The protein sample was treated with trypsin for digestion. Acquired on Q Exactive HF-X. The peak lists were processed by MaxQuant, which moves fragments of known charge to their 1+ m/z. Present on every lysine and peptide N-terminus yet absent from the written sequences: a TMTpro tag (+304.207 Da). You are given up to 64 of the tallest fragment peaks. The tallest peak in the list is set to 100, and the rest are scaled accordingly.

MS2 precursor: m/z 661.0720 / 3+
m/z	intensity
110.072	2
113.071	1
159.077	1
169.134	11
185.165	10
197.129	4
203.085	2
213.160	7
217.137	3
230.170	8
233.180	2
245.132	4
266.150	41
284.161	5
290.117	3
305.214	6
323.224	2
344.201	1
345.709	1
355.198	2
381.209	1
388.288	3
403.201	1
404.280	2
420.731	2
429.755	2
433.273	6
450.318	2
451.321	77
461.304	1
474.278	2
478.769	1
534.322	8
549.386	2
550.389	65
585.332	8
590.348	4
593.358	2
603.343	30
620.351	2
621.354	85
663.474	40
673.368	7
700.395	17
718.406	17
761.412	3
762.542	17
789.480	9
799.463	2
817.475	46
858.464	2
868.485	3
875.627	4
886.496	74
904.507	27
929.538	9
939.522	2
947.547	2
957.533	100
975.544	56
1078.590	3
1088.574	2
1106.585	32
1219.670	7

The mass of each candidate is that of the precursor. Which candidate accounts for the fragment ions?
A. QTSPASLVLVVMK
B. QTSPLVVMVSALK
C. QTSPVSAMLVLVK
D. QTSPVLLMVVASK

Option C, QTSPVSAMLVLVK.

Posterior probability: 99%
Peak assignments: int SA at 159.077, int PV-CO at 169.134, int LV-CO at 185.165, int PV at 197.129, int AM at 203.085, int LV at 213.160, int ML-CO at 217.137, int ML at 245.132, int SPV-H2O at 266.150, int SPV at 284.161, int SAM at 290.117, intact tag at 305.214, int MLV at 344.201, int PVSA at 355.198, int SAML at 403.201, b_1 at 433.273, y_1 at 451.321, b_2 at 534.322, y_2 at 550.389, a_3 at 593.358, b_3-H2O at 603.343, b_3 at 621.354, y_3 at 663.474, b_4-H2O at 700.395, b_4 at 718.406, y_4 at 762.542, a_5 at 789.480, b_5-H2O at 799.463, b_5 at 817.475, y_5 at 875.627, b_6-H2O at 886.496, b_6 at 904.507, a_7 at 947.547, b_7-H2O at 957.533, b_7 at 975.544, a_8 at 1078.590, b_8-H2O at 1088.574, b_8 at 1106.585, b_9 at 1219.670